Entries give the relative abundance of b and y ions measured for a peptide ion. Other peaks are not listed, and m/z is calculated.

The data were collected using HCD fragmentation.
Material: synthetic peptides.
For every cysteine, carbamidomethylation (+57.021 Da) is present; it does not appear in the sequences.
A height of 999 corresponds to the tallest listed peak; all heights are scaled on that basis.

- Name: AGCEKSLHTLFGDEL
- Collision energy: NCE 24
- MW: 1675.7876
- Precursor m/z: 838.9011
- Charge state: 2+
289.096 : 70 = b(3) / 418.139 : 63 = b(4) / 492.732 : 92 = b(9)++ /
549.274 : 217 = b(10)++ / 580.261 : 311 = y(5) / 622.808 : 343 = b(11)++ /
651.319 : 138 = b(12)++ / 693.345 : 121 = y(6) / 708.832 : 640 = b(13)++ /
746.350 : 118 = b(7) / 773.354 : 999 = b(14)++ / 774.872 : 104 = y(13)++ /
794.393 : 145 = y(7) / 803.383 : 86 = y(14)++ / 883.409 : 282 = b(8) /
931.452 : 123 = y(8) / 984.457 : 147 = b(9) / 1097.541 : 284 = b(10) /
1131.568 : 121 = y(10) / 1244.609 : 157 = b(11)
END

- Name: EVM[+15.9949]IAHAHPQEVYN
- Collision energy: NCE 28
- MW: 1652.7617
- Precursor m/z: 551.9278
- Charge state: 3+
133.061 : 999 = y(1) / 229.118 : 29 = b(2) / 296.124 : 198 = y(2) /
376.154 : 55 = b(3) / 395.193 : 3 = y(3) / 453.219 : 15 = b(8)++ /
489.238 : 16 = b(4) / 501.745 : 9 = b(9)++ / 560.275 : 19 = b(5) /
565.774 : 147 = b(10)++ / 630.296 : 792 = b(11)++ / 639.815 : 7 = y(11)++ /
679.830 : 870 = b(12)++ / 697.334 : 18 = b(6) / 713.333 : 13 = y(12)++ /
749.346 : 3 = y(6) / 761.361 : 145 = b(13)++ / 768.371 : 16 = b(7) /
905.430 : 104 = b(8) / 1130.541 : 8 = b(10) / 1259.584 : 4 = b(11) /
1358.652 : 6 = b(12)
END

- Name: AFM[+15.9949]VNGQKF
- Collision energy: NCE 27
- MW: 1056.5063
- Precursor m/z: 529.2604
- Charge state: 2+
166.086 : 706 = y(1) / 219.113 : 509 = b(2) / 240.134 : 121 = y(4)++ /
294.181 : 594 = y(2) / 366.148 : 453 = b(3) / 420.208 : 238 = y(7)++ /
465.217 : 78 = b(4) / 479.261 : 240 = y(4) / 493.742 : 314 = y(8)++ /
593.304 : 529 = y(5) / 636.281 : 57 = b(6) / 692.373 : 693 = y(6) /
764.340 : 81 = b(7) / 839.408 : 999 = y(7)
END

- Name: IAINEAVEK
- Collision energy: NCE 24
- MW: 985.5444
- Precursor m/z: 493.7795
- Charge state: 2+
147.113 : 41 = y(1) / 185.128 : 538 = b(2) / 276.155 : 36 = y(2) /
298.213 : 58 = b(3) / 375.224 : 35 = y(3) / 401.719 : 223 = y(7)++ /
412.255 : 13 = b(4) / 437.237 : 30 = y(8)++ / 446.261 : 71 = y(4) /
575.304 : 79 = y(5) / 689.346 : 484 = y(6) / 802.430 : 999 = y(7) /
873.468 : 581 = y(8)
END

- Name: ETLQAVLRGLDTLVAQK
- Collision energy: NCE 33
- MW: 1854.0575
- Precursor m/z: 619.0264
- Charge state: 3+
147.113 : 121 = y(1) / 231.098 : 92 = b(2) / 275.171 : 92 = y(2) /
346.208 : 171 = y(3) / 445.277 : 75 = y(4) / 550.825 : 111 = y(10)++ /
607.367 : 302 = y(11)++ / 656.901 : 363 = y(12)++ / 659.409 : 101 = y(6) /
692.420 : 999 = y(13)++ / 756.449 : 591 = y(14)++ / 774.436 : 84 = y(7) /
812.991 : 319 = y(15)++ / 944.541 : 56 = y(9)
END

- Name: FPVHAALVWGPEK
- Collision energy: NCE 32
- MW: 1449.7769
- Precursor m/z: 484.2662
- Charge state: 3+
147.113 : 112 = y(1) / 187.108 : 17 = y(3)++ / 215.618 : 12 = y(4)++ /
241.132 : 55 = b(4)++ / 245.128 : 15 = b(2) / 276.155 : 39 = y(2) /
276.650 : 83 = b(5)++ / 308.658 : 45 = y(5)++ / 312.169 : 122 = b(6)++ /
344.197 : 14 = b(3) / 358.192 : 23 = y(6)++ / 368.711 : 22 = b(7)++ /
373.208 : 397 = y(3) / 430.230 : 848 = y(4) / 481.256 : 134 = b(4) /
539.795 : 7 = b(10)++ / 552.293 : 105 = b(5) / 554.301 : 393 = y(10)++ /
603.835 : 48 = y(11)++ / 616.309 : 999 = y(5) / 623.330 : 408 = b(6) /
652.362 : 127 = y(12)++ / 715.377 : 278 = y(6) / 736.414 : 460 = b(7) /
828.461 : 122 = y(7) / 835.482 : 139 = b(8) / 899.499 : 140 = y(8) /
970.536 : 157 = y(9) / 1078.583 : 6 = b(10) / 1107.595 : 52 = y(10)
END

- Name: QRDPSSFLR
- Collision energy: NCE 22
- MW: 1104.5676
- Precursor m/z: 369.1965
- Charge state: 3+
175.119 : 116 = y(1) / 200.601 : 87 = b(3)++ / 218.139 : 93 = y(3)++ /
249.127 : 65 = b(4)++ / 261.655 : 72 = y(4)++ / 285.167 : 18 = b(2) /
288.203 : 382 = y(2) / 292.643 : 105 = b(5)++ / 353.698 : 72 = y(6)++ /
400.194 : 417 = b(3) / 411.211 : 4 = y(7)++ / 435.271 : 534 = y(3) /
489.262 : 64 = y(8)++ / 497.247 : 131 = b(4) / 522.303 : 999 = y(4) /
584.279 : 117 = b(5) / 609.336 : 129 = y(5) / 671.311 : 67 = b(6) /
706.388 : 55 = y(6) / 818.379 : 6 = b(7) / 821.415 : 4 = y(7)
END

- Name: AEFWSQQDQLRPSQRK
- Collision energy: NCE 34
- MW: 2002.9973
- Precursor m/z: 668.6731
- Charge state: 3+
147.113 : 44 = y(1) / 201.087 : 380 = b(2) / 303.214 : 8 = y(2) /
348.155 : 87 = b(3) / 386.233 : 12 = y(6)++ / 506.804 : 260 = y(8)++ /
534.235 : 29 = b(4) / 564.318 : 101 = y(9)++ / 615.357 : 106 = y(5) /
628.347 : 177 = y(10)++ / 692.376 : 168 = y(11)++ / 735.892 : 999 = y(12)++ /
828.932 : 440 = y(13)++ / 851.403 : 7 = b(14)++ / 902.466 : 267 = y(14)++ /
966.987 : 12 = y(15)++ / 1012.601 : 7 = y(8)
END

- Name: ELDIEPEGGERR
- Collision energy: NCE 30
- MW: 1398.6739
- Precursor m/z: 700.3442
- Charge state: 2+
243.134 : 47 = b(2) / 331.220 : 168 = y(2) / 358.161 : 157 = b(3) /
400.704 : 477 = y(7)++ / 465.225 : 77 = y(8)++ / 471.245 : 51 = b(4) /
521.767 : 999 = y(9)++ / 574.306 : 114 = y(5) / 579.281 : 103 = y(10)++ /
600.288 : 70 = b(5) / 635.823 : 245 = y(11)++ / 800.401 : 245 = y(7) /
826.383 : 12 = b(7) / 929.444 : 51 = y(8) / 1069.468 : 41 = b(10) /
1157.555 : 10 = y(10) / 1225.570 : 42 = b(11)
END

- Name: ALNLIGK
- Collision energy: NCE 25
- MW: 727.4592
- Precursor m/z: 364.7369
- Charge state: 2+
147.113 : 37 = y(1) / 185.128 : 214 = b(2) / 204.134 : 264 = y(2) /
272.676 : 3 = y(5)++ / 299.171 : 86 = b(3) / 317.218 : 235 = y(3) /
329.218 : 48 = y(6)++ / 412.255 : 34 = b(4) / 430.302 : 144 = y(4) /
544.345 : 999 = y(5) / 657.429 : 146 = y(6)
END

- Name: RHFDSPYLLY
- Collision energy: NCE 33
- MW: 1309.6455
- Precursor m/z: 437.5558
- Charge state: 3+
182.081 : 913 = y(1) / 278.635 : 56 = b(4)++ / 294.167 : 106 = b(2) /
295.165 : 154 = y(2) / 322.151 : 235 = b(5)++ / 370.677 : 848 = b(6)++ /
441.236 : 52 = b(3) / 452.209 : 55 = b(7)++ / 508.751 : 38 = b(8)++ /
556.263 : 364 = b(4) / 643.295 : 657 = b(5) / 740.347 : 30 = b(6) /
903.411 : 999 = b(7) / 1016.495 : 240 = b(8) / 1017.493 : 149 = y(8)
END

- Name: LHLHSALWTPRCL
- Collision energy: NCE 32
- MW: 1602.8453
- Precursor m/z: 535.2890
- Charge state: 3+
132.102 : 11 = y(1) / 251.150 : 286 = b(2) / 273.147 : 107 = y(4)++ /
292.133 : 20 = y(2) / 294.666 : 136 = b(5)++ / 323.671 : 40 = y(5)++ /
330.185 : 182 = b(6)++ / 364.234 : 108 = b(3) / 386.727 : 67 = b(7)++ /
416.710 : 4 = y(6)++ / 448.234 : 45 = y(3) / 479.767 : 53 = b(8)++ /
501.293 : 84 = b(4) / 530.290 : 24 = b(9)++ / 545.286 : 999 = y(4) /
588.325 : 57 = b(5) / 620.816 : 16 = y(10)++ / 646.334 : 556 = y(5) /
659.362 : 297 = b(6) / 736.883 : 5 = b(12)++ / 745.888 : 17 = y(12)++ /
772.446 : 261 = b(7) / 832.413 : 456 = y(6) / 945.497 : 83 = y(7) /
958.526 : 25 = b(8) / 1016.535 : 24 = y(8) / 1103.567 : 35 = y(9) /
1240.625 : 4 = y(10)
END